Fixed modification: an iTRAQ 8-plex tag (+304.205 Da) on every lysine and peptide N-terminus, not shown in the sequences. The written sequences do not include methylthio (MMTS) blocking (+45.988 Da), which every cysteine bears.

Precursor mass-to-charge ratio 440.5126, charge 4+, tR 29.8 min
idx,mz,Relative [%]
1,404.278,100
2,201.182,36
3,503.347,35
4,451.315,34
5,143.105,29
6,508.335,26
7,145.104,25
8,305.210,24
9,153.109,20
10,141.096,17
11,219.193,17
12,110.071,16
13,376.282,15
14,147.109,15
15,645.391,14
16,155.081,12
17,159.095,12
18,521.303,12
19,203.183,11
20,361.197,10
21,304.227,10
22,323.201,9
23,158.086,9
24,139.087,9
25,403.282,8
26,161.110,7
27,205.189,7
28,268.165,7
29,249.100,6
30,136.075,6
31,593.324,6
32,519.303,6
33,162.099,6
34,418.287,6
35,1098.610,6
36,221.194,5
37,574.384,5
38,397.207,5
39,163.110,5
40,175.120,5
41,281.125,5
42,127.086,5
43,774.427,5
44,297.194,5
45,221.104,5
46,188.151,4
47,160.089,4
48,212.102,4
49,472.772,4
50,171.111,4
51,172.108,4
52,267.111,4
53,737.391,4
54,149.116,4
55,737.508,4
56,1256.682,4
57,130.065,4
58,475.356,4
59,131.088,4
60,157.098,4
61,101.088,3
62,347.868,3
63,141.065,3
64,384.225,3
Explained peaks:
mz,ion
451.32,y1 +K
508.34,y2 +G
645.39,y3 +H
323.20,y3^2
774.43,y4 +E
472.77,y6^2 +GL
521.30,y7^2 +P
347.87,y7^3
1098.61,y8 +G
593.32,y9^2 +S
1256.68,y10 +A
404.28,b1 +V
503.35,b2 +V
574.38,b3 +A
376.28,a1
475.36,a2
127.09,internal GP-28
155.08,internal GP
171.11,internal VA
212.10,internal GPG
268.17,internal PGL
397.21,internal PGLE
110.07,immonium H
305.21,intact tag
What it could be:
  VVASGPGLEHGK, 99%
Mass error: -2.1 ppm | Share of listed intensity explained: 51% | Taxon: Homo sapiens | Order not shown by the fragments: G7-L8

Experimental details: The sample was sourced from Homo sapiens. The sample: strain: Calu-3; material: cells. The protease here was trypsin. These spectra were measured on TripleTOF 5600.